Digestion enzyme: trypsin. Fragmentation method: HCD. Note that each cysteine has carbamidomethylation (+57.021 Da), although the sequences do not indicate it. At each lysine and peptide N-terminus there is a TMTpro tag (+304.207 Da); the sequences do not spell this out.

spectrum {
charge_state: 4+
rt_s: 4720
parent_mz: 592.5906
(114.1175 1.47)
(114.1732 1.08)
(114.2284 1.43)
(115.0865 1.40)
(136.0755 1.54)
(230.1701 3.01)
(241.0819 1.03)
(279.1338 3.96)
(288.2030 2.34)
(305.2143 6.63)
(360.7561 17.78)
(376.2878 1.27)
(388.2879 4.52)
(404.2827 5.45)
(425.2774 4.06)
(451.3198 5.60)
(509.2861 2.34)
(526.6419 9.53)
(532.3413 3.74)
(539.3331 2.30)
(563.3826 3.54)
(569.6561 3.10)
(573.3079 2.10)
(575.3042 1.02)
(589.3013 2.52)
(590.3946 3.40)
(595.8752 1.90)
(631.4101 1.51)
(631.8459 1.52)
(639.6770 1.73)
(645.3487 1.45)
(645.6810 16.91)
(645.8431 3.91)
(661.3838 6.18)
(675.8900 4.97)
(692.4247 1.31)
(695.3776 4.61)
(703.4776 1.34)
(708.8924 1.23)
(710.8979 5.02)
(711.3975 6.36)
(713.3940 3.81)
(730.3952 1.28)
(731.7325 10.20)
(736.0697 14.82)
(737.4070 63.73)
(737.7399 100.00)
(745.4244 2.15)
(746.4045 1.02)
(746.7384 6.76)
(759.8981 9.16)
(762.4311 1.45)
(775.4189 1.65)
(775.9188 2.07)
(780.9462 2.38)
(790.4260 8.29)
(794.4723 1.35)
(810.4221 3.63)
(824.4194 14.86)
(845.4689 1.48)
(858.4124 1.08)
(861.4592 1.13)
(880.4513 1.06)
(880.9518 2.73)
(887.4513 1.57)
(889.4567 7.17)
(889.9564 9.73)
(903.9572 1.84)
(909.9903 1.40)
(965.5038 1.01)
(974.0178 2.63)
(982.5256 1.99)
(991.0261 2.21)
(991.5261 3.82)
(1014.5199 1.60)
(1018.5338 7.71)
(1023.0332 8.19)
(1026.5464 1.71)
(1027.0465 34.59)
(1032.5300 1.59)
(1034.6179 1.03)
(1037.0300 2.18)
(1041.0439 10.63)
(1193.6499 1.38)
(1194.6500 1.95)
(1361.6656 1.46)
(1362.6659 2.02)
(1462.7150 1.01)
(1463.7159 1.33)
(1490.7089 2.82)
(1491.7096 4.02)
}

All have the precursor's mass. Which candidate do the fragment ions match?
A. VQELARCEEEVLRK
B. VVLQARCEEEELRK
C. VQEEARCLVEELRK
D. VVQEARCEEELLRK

Pick C, VQEEARCLVEELRK.

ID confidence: very strong
Marked peaks:
m/z 360.7561: y3++
m/z 824.4194: b11++
m/z 526.6419: y10+++
m/z 759.8981: b10++
m/z 790.4260: b4+
m/z 305.2143: whole tag
m/z 661.3838: b3+
m/z 451.3198: y1+
m/z 404.2827: b1+
m/z 675.8900: y8++
m/z 695.3776: b9++
m/z 425.2774: y4++
m/z 645.8431: b8++
m/z 532.3413: b2+
m/z 590.3946: y2-NH3+
m/z 569.6561: y11+++
m/z 974.0178: y13-NH3++
m/z 589.3013: b7++
m/z 780.9462: y10-NH3++
m/z 509.2861: b6++
m/z 539.3331: y6++
m/z 745.4244: y9-NH3++
m/z 982.5256: y13++
m/z 595.8752: y7++
m/z 639.6770: b13+++
m/z 845.4689: y11-NH3++
m/z 762.4311: a4+
m/z 909.9903: y12-NH3++
m/z 703.4776: y3-NH3+
m/z 376.2878: a1+
m/z 861.4592: b5+